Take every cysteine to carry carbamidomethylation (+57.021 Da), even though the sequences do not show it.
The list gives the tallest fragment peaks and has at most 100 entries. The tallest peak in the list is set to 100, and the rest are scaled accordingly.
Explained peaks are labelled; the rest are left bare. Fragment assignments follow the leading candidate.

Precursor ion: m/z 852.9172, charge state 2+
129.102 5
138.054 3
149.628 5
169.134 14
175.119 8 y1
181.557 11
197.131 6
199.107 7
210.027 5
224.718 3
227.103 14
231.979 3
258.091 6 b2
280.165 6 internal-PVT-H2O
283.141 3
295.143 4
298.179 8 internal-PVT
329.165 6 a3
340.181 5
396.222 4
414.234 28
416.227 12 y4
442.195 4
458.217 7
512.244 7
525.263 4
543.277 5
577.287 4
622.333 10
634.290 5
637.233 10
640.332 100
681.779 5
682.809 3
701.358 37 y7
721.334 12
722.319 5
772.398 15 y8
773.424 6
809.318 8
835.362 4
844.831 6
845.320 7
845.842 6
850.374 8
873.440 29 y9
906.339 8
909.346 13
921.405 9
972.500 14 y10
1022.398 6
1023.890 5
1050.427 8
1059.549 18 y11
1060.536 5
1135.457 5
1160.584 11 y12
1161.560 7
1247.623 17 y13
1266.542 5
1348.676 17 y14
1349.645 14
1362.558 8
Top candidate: CPVTSTSVTAPSTPSGR - 0.99
Mods: only the fixed ones | Calculated monoisotopic mass: 1703.8148 Da | Intensity explained: 32% | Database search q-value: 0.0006 | Source protein: Mucin-5AC (MUC5AC, P98088) | Position in protein: 3624-3640 | Taxon: Homo sapiens | Neutral mass: 1703.820 Da

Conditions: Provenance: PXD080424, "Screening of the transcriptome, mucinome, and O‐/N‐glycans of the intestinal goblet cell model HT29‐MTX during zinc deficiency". The sample under study is from Homo sapiens. The protein sample was treated with trypsin for digestion. Tandem mass spectra were obtained on Orbitrap Eclipse by means of HCD fragmentation.